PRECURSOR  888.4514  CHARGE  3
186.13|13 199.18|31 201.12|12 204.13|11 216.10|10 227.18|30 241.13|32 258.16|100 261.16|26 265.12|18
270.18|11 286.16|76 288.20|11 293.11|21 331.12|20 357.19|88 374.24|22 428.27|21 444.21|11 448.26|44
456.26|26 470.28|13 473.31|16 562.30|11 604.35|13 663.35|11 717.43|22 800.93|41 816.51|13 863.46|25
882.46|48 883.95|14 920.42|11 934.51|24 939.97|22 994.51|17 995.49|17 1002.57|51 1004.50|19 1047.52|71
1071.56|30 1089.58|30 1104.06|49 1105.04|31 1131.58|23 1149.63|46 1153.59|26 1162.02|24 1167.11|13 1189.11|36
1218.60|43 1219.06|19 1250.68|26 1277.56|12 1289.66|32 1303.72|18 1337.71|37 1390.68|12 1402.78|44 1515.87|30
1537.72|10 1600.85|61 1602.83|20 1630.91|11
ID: WVAVLSQDYPTLAFHASLTNPFGK at M+1
Reliability: 90%
PTMs: none
Chemical formula: C126H184N30O34
Matched intensity: 53%
Bonds covered: 15 of 23
Taxon: Homo sapiens
Stretches of unproven order: W1-V2, S6-Q7, P10-L12, A13-F14, S17-L18, P21-F22, G23-K24
Peaks accounted for:
186.13|13 [unassigned] 199.18|31 [unassigned] 201.12|12 [int. LS] 204.13|11 [y2] 216.10|10 [int. SQ] 227.18|30 [unassigned] 241.13|32 [unassigned] 258.16|100 [a2] 261.16|26 [unassigned] 265.12|18 [unassigned]
270.18|11 [int. VAV] 286.16|76 [b2] 288.20|11 [unassigned] 293.11|21 [unassigned] 331.12|20 [int. SQD] 357.19|88 [b3] 374.24|22 [unassigned] 428.27|21 [a4] 444.21|11 [int. LSQD] 448.26|44 [y4]
456.26|26 [b4] 470.28|13 [unassigned] 473.31|16 [unassigned] 562.30|11 [y5] 604.35|13 [unassigned] 663.35|11 [y6] 717.43|22 [unassigned] 800.93|41 [y15²⁺] 816.51|13 [unassigned] 863.46|25 [y8]
882.46|48 [y16²⁺] 883.95|14 [unassigned] 920.42|11 [unassigned] 934.51|24 [y9] 939.97|22 [y17²⁺] 994.51|17 [unassigned] 995.49|17 [y18-NH3²⁺] 1002.57|51 [unassigned] 1004.50|19 [unassigned] 1047.52|71 [y19²⁺]
1071.56|30 [y10] 1089.58|30 [unassigned] 1104.06|49 [y20²⁺] 1105.04|31 [unassigned] 1131.58|23 [unassigned] 1149.63|46 [unassigned] 1153.59|26 [y21²⁺] 1162.02|24 [unassigned] 1167.11|13 [unassigned] 1189.11|36 [y22²⁺]
1218.60|43 [unassigned] 1219.06|19 [unassigned] 1250.68|26 [unassigned] 1277.56|12 [unassigned] 1289.66|32 [y12] 1303.72|18 [unassigned] 1337.71|37 [unassigned] 1390.68|12 [unassigned] 1402.78|44 [unassigned] 1515.87|30 [unassigned]
1537.72|10 [unassigned] 1600.85|61 [y15] 1602.83|20 [unassigned] 1630.91|11 [unassigned]

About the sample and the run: Species of origin: Homo sapiens. The sample: run type: fraction series; material: cell lysate tryptic digest; method: 2D SCX-RP UHPLC-MS/MS, long gradients; fraction: SCX 100 mM salt step. Enzymatic digestion was performed using trypsin. MS/MS fragmentation: HCD.